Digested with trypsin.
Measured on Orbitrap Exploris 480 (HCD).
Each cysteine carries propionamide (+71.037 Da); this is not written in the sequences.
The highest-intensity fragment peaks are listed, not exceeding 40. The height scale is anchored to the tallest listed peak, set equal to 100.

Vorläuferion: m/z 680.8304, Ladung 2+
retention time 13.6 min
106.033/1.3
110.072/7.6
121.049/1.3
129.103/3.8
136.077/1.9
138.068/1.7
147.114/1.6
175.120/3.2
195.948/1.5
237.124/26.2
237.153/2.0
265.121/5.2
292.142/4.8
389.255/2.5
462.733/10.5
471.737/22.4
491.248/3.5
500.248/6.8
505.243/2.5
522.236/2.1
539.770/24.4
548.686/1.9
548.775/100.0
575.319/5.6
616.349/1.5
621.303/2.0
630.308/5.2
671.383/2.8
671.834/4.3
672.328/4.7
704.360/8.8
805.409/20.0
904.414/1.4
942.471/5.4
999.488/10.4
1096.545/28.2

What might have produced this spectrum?
TYPGHTEGELTR
Confidence: near certain, 99%
Lower-ranked matches: -

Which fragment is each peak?
110.07: imm(H); 136.08: imm(Y); 175.12: y(1); 237.12: a(2); 265.12: b(2); 292.14: PGH internal; 389.26: y(3); 462.73: y(8)-H2O++; 471.74: y(8)++; 491.25: y(9)-H2O++; 500.25: y(9)++; 522.24: PGHTE internal; 539.77: y(10)-H2O++; 548.78: y(10)++; 575.32: y(5); 621.30: y(11)-H2O++; 630.31: y(11)++; 671.83: precursor-H2O++; 672.33: precursor-NH3++; 704.36: y(6); 805.41: y(7); 942.47: y(8); 999.49: y(9); 1096.55: y(10)

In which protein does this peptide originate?
Ribonuclease 3 (rnc, A0A1M6EKR9, Desulfofundulus thermosubterraneus), residues 68 to 79.